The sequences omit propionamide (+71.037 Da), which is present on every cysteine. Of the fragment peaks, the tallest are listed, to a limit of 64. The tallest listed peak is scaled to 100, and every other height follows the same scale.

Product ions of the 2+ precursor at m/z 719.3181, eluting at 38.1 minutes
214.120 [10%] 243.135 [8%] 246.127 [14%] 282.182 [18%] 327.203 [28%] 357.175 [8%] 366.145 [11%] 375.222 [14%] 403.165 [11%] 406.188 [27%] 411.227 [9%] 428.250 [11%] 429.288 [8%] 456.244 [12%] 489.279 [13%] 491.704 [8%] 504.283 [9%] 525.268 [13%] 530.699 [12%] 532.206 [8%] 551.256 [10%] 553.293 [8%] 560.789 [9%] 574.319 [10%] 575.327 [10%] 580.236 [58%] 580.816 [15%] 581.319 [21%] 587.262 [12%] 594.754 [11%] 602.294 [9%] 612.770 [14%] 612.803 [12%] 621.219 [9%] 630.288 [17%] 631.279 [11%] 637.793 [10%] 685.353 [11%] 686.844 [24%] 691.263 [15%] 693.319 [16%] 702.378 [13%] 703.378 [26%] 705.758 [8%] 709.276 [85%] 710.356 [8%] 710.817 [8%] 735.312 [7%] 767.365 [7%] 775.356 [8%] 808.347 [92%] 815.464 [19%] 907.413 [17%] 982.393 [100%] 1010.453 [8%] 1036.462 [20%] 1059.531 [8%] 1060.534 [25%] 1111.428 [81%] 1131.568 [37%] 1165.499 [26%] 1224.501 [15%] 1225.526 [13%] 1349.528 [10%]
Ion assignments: 406.188 is y3+ +CGR; 580.236 is y4+ +C; 709.276 is y5+ +E; 808.347 is y6+ +V; 982.393 is y7+ +C; 491.704 is y7++; 1111.428 is y8+ +E; 1224.501 is y9+ +I; 612.770 is y9++; 214.120 is b2+ +VN; 327.203 is b3+ +I; 456.244 is b4+ +E; 630.288 is b5+ +C; 691.263 is y5-H2O+; 428.250 is a4+; 602.294 is a5+; 710.817 is precursor-NH3++; 243.135 is internal IE; 357.175 is internal NIE; 403.165 is internal ECV; 532.206 is internal ECVE
Leading candidate: VNIECVECCGR (very strong)
Elemental formula: C56H96N18O20S3
Precursor mass error: +0.4 ppm
Cleavages seen: 7 of 10
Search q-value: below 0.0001
From protein: Transforming growth factor-beta receptor-associated protein 1 (TGFBRAP1, Q8WUH2)
Protein positions: 25-35
Species: Homo sapiens
Looks chimeric with: SAM[Oxidation]ADEIQAQLDK/2 at m/z 718.34, with 375.222 is y3+; 574.319 is y5+; 621.219 is b6+; 702.378 is y6+; 815.464 is y7+; 1059.531 is y9+

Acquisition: The sample material stems from Homo sapiens. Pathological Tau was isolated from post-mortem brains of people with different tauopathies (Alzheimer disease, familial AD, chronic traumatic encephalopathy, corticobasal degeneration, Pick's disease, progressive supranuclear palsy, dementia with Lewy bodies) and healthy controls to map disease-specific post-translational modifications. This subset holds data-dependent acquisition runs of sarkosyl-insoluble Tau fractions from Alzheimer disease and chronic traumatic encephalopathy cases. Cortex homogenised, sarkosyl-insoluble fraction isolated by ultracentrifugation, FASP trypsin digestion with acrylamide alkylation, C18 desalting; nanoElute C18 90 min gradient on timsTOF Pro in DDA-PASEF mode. Sample conditions: material: cerebral cortex; clinical group: chronic traumatic encephalopathy; extract: sarkosyl-insoluble fraction. The protease here was trypsin. Which instrument? timsTOF Pro.